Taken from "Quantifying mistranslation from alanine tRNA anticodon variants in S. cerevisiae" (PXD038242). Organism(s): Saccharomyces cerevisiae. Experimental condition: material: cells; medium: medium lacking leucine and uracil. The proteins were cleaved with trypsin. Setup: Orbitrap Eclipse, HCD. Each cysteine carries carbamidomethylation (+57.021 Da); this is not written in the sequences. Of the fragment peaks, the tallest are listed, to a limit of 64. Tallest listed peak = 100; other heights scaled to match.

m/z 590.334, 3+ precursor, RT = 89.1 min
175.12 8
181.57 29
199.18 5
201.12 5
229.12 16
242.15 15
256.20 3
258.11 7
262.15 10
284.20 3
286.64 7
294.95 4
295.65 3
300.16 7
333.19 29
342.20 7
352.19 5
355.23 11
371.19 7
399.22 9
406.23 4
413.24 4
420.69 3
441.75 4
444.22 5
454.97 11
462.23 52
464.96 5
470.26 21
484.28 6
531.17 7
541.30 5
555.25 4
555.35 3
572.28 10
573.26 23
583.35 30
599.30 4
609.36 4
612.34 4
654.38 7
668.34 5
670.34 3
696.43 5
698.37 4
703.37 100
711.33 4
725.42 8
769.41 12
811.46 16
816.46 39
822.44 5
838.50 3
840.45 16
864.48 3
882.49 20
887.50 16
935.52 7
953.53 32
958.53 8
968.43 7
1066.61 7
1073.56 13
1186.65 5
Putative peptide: IDLAK(ac)LDAALLQEASR (99%)
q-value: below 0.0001
Protein: Dolichyl-diphosphooligosaccharide--protein glycosyltransferase subunit SWP1 (SWP1, Q02795)
Stretches of unproven order: I1-D2
Peaks accounted for: y1 175.12, y2 262.15, y3 333.19, y4 462.23, y5(2+) 295.65, y6 703.37, y6(2+) 352.19, y7 816.46, y8 887.50, y9 958.53, y10 1073.56, y11 1186.65, b2 229.12, b3 342.20, b4 413.24, b5 583.35, b6 696.43, b7 811.46, b7(2+) 406.23, b8 882.49, b8(2+) 441.75, b9 953.53, b10 1066.61, b12(2+) 654.38, y4-H2O 444.22, y5-H2O 572.28, y5-NH3 573.26, y5-H2O(2+) 286.64, b8-H2O 864.48, b9-H2O 935.52, a2 201.12, a5 555.35, internal AK(ac) 242.15, internal K(ac)L-CO 256.20, internal QE 258.11, internal K(ac)L 284.20, internal DLA 300.16, internal LAK(ac) 355.23, internal LQE 371.19, internal K(ac)LD 399.22, internal DLAK(ac) 470.26, internal LLQE 484.28